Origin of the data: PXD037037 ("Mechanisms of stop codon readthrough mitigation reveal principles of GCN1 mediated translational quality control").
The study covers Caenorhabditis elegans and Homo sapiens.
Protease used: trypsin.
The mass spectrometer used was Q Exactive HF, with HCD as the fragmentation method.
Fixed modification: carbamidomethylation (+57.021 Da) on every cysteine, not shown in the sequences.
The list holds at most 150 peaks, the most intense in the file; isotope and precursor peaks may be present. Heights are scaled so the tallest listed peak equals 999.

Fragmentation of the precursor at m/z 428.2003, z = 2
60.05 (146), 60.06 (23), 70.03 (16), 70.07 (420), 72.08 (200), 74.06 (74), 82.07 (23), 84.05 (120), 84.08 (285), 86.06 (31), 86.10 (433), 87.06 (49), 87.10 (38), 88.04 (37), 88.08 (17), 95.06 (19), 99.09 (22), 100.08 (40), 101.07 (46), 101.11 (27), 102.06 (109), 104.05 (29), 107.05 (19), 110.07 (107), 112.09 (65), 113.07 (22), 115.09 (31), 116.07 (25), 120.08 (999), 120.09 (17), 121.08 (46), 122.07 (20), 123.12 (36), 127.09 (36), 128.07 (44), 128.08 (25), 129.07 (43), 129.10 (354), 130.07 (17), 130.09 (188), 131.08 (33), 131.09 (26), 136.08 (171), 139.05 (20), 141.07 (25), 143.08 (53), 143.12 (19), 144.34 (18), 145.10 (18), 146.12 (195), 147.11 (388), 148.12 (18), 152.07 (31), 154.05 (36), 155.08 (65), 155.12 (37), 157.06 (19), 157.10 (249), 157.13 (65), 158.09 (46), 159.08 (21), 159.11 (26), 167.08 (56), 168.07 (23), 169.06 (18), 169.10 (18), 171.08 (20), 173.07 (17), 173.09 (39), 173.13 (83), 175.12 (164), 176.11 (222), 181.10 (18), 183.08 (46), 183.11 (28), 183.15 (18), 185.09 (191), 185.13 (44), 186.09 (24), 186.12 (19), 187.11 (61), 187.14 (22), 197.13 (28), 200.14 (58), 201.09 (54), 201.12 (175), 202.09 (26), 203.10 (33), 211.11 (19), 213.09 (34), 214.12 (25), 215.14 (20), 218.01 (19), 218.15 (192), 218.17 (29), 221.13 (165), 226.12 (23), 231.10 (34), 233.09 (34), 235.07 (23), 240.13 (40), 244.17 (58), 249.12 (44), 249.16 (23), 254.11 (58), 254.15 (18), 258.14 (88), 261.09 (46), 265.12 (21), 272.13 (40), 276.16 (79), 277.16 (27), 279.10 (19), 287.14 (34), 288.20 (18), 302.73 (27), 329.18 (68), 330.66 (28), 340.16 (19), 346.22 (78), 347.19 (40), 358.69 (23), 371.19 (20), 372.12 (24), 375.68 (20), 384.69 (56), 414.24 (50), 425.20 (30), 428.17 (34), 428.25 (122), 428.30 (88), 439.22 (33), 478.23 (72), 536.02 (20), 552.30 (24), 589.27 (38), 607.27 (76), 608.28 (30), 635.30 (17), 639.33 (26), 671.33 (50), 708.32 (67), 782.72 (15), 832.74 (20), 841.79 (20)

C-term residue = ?
That is lysine (K).

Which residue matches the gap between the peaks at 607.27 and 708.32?
Spacing 101.05 -> threonine (T), residue mass 101.05.

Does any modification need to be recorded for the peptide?
No.

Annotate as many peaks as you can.
74.06 imm. T; 84.05 imm. E-18; 84.08 imm. K-17; 101.11 imm. K; 102.06 imm. E; 104.05 imm. M; 120.08 imm. F; 121.08 imm. F 13C; 129.10 y1-18; 130.09 y1-17; 147.11 y1; 148.12 y1 13C; 200.14 y2-18; 201.12 y2-17; 218.15 y2; 221.13 a2; 249.12 b2; 329.18 y3-18; 347.19 y3; 478.23 y4; 589.27 y5-18; 607.27 y5; 608.28 y5 13C; 708.32 y6

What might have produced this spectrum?
FTEMEAK
Confidence: 99%
Competing matches: none in contention

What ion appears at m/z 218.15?
m/z 218.15 is labelled y2, which refers to the last 2 residues (AK), charge 1+.

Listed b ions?
b2.